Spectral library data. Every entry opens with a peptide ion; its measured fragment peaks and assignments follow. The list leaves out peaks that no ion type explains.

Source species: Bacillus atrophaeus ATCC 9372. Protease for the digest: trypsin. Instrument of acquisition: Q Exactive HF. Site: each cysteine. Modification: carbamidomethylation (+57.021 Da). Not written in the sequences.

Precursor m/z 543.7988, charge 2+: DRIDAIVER
(84.045;3.0) <immonium E-H2O>
(86.097;13.5) <immonium L/I>
(88.040;1.7) <a1>
(102.055;3.3) <immonium E>
(112.087;5.9) <immonium R-NH3>
(157.109;1.9) <y1-H2O>
(158.092;5.0) <y1-NH3>
(175.118;56.5) <y1>
(229.117;3.3) <internal-ID>
(255.108;24.5) <b2-NH3>
(272.135;7.5) <b2>
(287.134;4.9) <y2-NH3>
(300.155;2.1) <internal-IDA>
(368.193;2.5) <b3-NH3>
(385.219;4.3) <b3>
(386.202;3.1) <y3-NH3>
(403.229;7.0) <y3>
(477.770;7.8) <y8-NH3++>
(483.218;2.2) <b4-NH3>
(486.284;100.0) <y8++>
(500.245;18.8) <b4>
(516.312;5.0) <y4>
(534.790;10.3) <precursor-H2O++>
(535.287;17.9) <precursor-NH3++>
(554.254;2.9) <b5-NH3>
(571.283;7.3) <b5>
(587.350;34.5) <y5>
(684.366;15.7) <b6>
(702.375;19.6) <y6>
(755.440;4.2) <a7>
(783.433;11.4) <b7>
(797.452;2.5) <y7-H2O>
(815.460;18.2) <y7>
(884.482;7.5) <a8>
(912.479;19.0) <b8>
Probability correct: 0.99

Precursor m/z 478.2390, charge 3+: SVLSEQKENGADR
(101.071;7.5) <immonium Q>
(159.113;100.0) <a2>
(175.118;21.6) <y1>
(187.109;32.7) <b2>
(395.197;8.4) <y7++>
(450.718;12.4) <y8-NH3++>
(514.741;12.8) <y9-H2O++>
(532.245;19.4) <y5>
(567.264;44.7) <y10++>
(615.298;11.5) <y11-NH3++>
(623.808;36.5) <y11++>
(661.285;20.4) <y6>
(789.389;18.5) <y7>
(917.444;7.8) <y8>
Probability correct: 0.99

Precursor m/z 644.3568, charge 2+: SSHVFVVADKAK
(110.071;39.8) <immonium H>
(129.102;59.9) <y1-H2O>
(130.086;16.1) <y1-NH3>
(147.113;21.2) <y1>
(218.151;18.9) <y2>
(237.136;20.7) <internal-HV>
(312.127;76.9) <b3>
(346.245;21.4) <y3>
(411.197;58.2) <b4>
(557.322;35.8) <y10++>
(877.521;100.0) <y8>
(976.571;29.6) <y9>
Probability correct: 0.99

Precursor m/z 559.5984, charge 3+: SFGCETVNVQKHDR
(120.081;26.2) <immonium F>
(175.118;22.9) <y1>
(207.113;100.0) <a2>
(218.057;10.7) <internal-GC>
(235.107;14.6) <b2>
(290.145;9.4) <y2>
(315.166;7.9) <internal-TVN>
(427.201;14.5) <y3>
(498.269;8.7) <y8++>
(548.792;11.7) <y9++>
(666.328;7.3) <y5-NH3>
(683.353;12.4) <y5>
(693.328;13.7) <y11++>
(713.323;15.1) <y12-NH3++>
(721.846;43.6) <y12++>
(782.426;9.8) <y6>
(896.457;29.2) <y7>
Probability correct: 0.99